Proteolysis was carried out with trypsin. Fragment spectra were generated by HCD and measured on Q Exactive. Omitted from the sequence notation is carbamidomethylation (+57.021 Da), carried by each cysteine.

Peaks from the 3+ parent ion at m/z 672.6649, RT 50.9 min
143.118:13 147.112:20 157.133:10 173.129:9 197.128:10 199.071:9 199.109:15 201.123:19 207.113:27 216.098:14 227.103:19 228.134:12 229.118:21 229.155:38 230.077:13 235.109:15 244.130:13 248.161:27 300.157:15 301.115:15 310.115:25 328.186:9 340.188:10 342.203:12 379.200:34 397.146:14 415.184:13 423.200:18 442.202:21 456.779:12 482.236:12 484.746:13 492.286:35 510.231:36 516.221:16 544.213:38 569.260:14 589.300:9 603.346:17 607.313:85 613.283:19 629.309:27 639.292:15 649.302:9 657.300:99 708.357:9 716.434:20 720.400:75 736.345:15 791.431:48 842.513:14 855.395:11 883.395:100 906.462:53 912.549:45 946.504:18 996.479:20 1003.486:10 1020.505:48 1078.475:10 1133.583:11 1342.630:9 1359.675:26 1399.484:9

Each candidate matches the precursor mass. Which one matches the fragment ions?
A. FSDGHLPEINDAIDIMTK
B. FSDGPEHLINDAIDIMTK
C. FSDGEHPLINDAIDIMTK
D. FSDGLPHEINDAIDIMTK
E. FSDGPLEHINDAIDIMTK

A: FSDGHLPEINDAIDIMTK.

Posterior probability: 0.99
Matched peaks: 883.395 -> b8, 657.300 -> b6, 607.313 -> y5, 720.400 -> y6, 906.462 -> y8, 1020.505 -> y9, 791.431 -> y7, 544.213 -> b5, 492.286 -> y4, 379.200 -> y3, 629.309 -> a6, 248.161 -> y2, 207.113 -> a2, 1359.675 -> y12, 310.115 -> internal DGH, 442.202 -> b8++, 229.118 -> internal ID, 147.112 -> y1, 996.479 -> b9, 227.103 -> internal PE, 201.123 -> internal ID-CO, 613.283 -> b11++, 423.200 -> internal DGHL, 516.221 -> a5, 199.109 -> internal PE-CO, 639.292 -> b6-H2O, 301.115 -> internal NDA, 300.157 -> internal DAI, 235.109 -> b2, 736.345 -> b7-H2O, 397.146 -> internal SDGH, 569.260 -> internal PEIND, 230.077 -> internal ND, 415.184 -> internal DAID, 342.203 -> internal IDI, 228.134 -> internal IN, 1133.583 -> y10, 855.395 -> a8, 340.188 -> internal LPE, 1003.486 -> y9-NH3, 589.300 -> y5-H2O